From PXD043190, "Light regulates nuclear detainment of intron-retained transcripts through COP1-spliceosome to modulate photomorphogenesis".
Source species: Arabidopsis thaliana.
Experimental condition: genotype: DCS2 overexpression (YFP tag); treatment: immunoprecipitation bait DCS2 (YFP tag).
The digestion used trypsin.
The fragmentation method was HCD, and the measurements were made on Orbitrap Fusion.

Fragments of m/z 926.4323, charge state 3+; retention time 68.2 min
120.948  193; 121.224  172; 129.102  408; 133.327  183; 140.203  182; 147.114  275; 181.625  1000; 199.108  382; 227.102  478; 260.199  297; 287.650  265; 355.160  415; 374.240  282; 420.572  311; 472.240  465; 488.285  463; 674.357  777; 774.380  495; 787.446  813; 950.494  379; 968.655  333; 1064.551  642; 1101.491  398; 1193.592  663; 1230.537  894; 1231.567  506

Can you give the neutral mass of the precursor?
2776.275 Da, i.e. (m/z − 1.00728) × 3.

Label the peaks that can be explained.
ion	m/z
y(1)	147.11
y(2)	260.20
y(3)	374.24
y(4)	488.29
y(5)	674.36
y(6)	787.45
y(7)	950.49
y(8)	1064.55
y(9)	1193.59
y(12) 2+	774.38
b(4)	472.24
b(9)	1101.49
b(10)	1230.54
y(1)-H2O	129.10
b(2)-NH3	227.10
b(3)-H2O	355.16

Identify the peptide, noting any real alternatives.
KDEVKEENEEPEQENYLWNNIK
Conf.: secure, 99%

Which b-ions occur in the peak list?
b4, b9 and b10.